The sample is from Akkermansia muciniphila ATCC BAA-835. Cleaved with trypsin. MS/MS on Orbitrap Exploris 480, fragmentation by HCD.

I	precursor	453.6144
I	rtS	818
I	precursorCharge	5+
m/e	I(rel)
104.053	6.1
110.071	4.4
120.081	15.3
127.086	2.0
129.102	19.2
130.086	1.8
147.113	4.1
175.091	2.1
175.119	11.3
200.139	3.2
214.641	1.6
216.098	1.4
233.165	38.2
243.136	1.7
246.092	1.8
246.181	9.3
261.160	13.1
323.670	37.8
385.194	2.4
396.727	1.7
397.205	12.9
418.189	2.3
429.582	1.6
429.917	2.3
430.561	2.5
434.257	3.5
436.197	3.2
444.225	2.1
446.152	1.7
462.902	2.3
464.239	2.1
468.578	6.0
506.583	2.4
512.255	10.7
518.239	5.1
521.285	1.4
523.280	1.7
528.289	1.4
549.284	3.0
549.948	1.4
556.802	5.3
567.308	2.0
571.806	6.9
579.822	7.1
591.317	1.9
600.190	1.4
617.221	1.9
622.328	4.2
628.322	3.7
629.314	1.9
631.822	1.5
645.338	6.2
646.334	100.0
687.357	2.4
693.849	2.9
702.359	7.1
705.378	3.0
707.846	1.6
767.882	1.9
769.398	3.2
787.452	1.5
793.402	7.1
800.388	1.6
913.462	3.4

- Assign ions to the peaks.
  104.053 [imm M], 110.071 [imm H], 120.081 [imm F], 175.119 [y(1)], 216.098 [b(2)], 430.561 [y(10)^3], 446.152 [b(4)], 464.239 [y(7)^2], 468.578 [y(11)^3], 512.255 [y(12)^3], 528.289 [y(8)^2], 549.948 [y(13)^3], 571.806 [y(9)^2], 600.190 [b(6)-NH3], 617.221 [b(6)], 645.338 [y(10)^2], 693.849 [y(11)-NH3^2], 702.359 [y(11)^2], 767.882 [y(12)^2]

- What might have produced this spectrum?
  TNDDNGLMNFSKKESDRHR
Confidence in the match: confident

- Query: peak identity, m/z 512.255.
  The peak at m/z 512.255 belongs to y(12)^3, i.e. the last 12 residues (MNFSKKESDRHR), charge 3+.